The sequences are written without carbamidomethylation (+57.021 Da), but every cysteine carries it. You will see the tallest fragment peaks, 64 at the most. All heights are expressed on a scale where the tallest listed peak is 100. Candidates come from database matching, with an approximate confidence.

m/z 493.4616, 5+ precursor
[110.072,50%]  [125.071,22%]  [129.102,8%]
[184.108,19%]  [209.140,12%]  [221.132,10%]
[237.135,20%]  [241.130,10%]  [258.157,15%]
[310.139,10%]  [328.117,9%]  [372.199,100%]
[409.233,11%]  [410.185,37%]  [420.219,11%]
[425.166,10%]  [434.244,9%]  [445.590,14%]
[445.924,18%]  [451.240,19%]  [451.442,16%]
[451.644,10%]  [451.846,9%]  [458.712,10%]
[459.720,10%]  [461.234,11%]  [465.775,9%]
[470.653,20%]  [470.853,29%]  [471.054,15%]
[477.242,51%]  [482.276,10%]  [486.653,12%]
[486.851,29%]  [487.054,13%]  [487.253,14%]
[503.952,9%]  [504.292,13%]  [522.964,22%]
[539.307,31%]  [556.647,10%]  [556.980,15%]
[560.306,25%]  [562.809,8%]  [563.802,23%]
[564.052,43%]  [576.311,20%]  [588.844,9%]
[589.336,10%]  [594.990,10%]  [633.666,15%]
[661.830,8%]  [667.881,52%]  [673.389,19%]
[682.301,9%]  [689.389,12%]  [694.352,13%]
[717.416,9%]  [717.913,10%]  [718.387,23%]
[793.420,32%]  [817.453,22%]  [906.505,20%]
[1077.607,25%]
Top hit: EKNPPDDTGPVHVPLGHIVANEK
Confidence in the match: 0.90
Could also be: none in contention
Modified residues: none
Formula: C108H171N31O35
Theoretical neutral mass: 2462.2554 Da
Backbone bonds with an ion: 10 of 22
Protein match: Fanconi anemia core complex-associated protein 24 (FAAP24, Q9BTP7)
Organism: Homo sapiens
Residues the ladder does not order: E1-D6, P10-H12, P14-L15, G16-H17, A20-K23
Peak labels: 110.072 -> H immonium, 129.102 -> y_1-H2O, 310.139 -> int. PPD, 328.117 -> int. PDD, 425.166 -> int. PPDD, 434.244 -> y_8^2, 461.234 -> y_4, 503.952 -> y_14^3, 522.964 -> y_15^3, 539.307 -> y_10^2, 556.647 -> y_16^3, 556.980 -> y_16^3 13C, 560.306 -> y_5, 588.844 -> y_11^2, 594.990 -> y_17^3, 673.389 -> y_6, 793.420 -> y_7-NH3, 1077.607 -> y_10

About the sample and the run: The sample was taken from Homo sapiens. The digestion used trypsin. Ions fragmented via HCD.